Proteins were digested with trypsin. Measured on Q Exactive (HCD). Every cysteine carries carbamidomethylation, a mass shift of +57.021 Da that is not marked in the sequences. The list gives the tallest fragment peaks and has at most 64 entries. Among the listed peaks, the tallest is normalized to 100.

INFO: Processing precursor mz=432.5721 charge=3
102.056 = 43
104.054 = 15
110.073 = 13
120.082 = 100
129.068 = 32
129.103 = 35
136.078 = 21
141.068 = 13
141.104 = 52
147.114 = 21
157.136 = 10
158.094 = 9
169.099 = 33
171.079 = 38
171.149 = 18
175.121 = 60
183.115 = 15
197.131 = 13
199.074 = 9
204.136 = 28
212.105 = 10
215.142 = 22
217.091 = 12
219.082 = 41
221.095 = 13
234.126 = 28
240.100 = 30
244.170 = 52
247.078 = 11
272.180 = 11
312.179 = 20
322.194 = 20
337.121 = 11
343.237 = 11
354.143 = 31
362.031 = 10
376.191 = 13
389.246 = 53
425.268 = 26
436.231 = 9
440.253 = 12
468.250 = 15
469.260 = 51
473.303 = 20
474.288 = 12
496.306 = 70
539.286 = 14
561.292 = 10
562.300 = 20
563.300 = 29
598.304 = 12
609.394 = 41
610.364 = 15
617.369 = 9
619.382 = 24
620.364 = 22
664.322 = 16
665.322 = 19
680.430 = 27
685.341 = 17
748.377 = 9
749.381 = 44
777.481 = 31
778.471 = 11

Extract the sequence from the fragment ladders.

For the precursor at m/z 432.5721 in charge state 3+, the neutral mass is 1294.694 Da.

For the y series, read from the C-terminus and start from water plus a proton (19.018):
y1 175.121: +156.103 = R
y2 312.179: +137.058 = H
y3 425.268: +113.089 = L/I
y4 496.306: +71.038 = A
y5 609.394: +113.088 = L/I
y6 680.430: +71.036 = A
y7 777.481: +97.051 = P
Intact peptide (MH+) less the final y ion: 518.22 = a gap, not read here

Putting the steps together: <518.22>PALALHR. This is not a full sequence. L is written for L/I.

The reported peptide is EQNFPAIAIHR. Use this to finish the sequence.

- EQNF: calculated 518.213, observed 518.22
The whole peptide comes to 1294.678 Da, against 1294.694 measured.

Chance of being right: 99%
Fragment assignments: 102.056 a1; 110.073 immonium H; 120.082 immonium F; 158.094 y1-NH3; 175.121 y1; 240.100 b2-H2O; 312.179 y2; 322.194 int(AIH); 354.143 b3-H2O; 389.246 y7^2; 425.268 y3; 496.306 y4; 561.292 b10^2; 609.394 y5; 680.430 y6; 777.481 y7